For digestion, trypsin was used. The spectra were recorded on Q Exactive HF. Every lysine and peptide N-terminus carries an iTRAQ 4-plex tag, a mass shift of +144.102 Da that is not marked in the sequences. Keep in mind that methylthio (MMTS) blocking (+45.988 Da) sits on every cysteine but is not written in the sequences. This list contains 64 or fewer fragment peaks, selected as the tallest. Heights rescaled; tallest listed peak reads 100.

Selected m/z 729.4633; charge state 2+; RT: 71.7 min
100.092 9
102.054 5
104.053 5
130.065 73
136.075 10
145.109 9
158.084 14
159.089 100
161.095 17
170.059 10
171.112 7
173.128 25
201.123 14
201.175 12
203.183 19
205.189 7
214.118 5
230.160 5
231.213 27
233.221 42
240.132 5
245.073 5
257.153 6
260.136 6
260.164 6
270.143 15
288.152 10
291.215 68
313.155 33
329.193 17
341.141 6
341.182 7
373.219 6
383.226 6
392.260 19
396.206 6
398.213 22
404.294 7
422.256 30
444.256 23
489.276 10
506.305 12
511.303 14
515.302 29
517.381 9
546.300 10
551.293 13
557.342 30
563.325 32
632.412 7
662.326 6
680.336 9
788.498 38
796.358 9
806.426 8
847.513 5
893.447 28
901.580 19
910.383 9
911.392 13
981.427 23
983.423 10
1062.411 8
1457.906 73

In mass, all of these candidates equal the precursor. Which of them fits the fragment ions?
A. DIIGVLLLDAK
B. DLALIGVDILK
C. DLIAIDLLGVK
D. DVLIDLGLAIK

It is B, DLALIGVDILK.

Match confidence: very strong, 99%
Matched peaks: 1457.906 (parent); 291.215 (y_1); 788.498 (y_6); 557.342 (b_4); 444.256 (b_3); 901.580 (y_7); 517.381 (y_3); 145.109 (whole tag); 404.294 (y_2); 632.412 (y_4); 260.136 (b_1); 373.219 (b_2)